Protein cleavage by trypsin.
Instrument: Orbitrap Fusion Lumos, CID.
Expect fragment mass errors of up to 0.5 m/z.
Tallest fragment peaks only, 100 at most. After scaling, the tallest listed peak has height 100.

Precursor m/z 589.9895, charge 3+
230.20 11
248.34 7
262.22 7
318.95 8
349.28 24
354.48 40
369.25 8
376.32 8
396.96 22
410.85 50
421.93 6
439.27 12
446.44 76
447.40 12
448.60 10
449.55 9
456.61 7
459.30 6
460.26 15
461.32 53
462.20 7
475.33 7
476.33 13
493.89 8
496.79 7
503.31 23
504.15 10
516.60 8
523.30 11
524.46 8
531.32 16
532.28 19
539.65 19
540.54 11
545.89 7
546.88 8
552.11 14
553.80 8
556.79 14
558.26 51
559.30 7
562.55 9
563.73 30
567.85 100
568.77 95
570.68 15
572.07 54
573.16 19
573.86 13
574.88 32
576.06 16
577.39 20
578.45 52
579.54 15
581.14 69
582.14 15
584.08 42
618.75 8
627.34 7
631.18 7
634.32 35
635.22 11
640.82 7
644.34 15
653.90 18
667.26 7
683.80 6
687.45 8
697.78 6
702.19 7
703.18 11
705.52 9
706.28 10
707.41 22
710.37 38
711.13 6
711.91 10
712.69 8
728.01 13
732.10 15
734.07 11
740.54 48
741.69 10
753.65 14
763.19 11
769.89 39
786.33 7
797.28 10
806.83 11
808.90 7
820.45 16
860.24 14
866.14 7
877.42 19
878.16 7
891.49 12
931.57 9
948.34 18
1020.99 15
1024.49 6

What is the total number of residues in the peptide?
15 residues in total.

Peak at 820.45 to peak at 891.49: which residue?
Here the gap is 71.04, a match for alanine (A) with its residue mass of 71.04.

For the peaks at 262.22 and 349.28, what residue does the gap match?
The interval measures 87.06 and matches serine (S), residue mass 87.03.

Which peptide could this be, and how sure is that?
[+229.1629]-HIVGAIANEGDISSR [0.99]

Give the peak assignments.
{"262.22": "y2", "349.28": "y3", "577.39": "y5", "634.32": "y6", "877.42": "y8", "439.27": "y8^2", "948.34": "y9", "531.32": "y10^2", "318.95": "b4^2", "707.41": "b5", "354.48": "b5^2", "820.45": "b6", "410.85": "b6^2", "891.49": "b7", "446.44": "b7^2", "503.31": "b8^2", "567.85": "b9^2", "653.90": "b11^2", "710.37": "b12^2", "584.08": "parent-H2O^3", "635.22": "y6 isotope"}

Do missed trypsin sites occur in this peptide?
There are none.

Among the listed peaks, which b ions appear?
b4, b5, b6, b7, b8, b9, b11 and b12.

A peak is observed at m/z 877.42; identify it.
m/z 877.42 is labelled y8, which refers to the last 8 residues (NEGDISSR), charge 1+.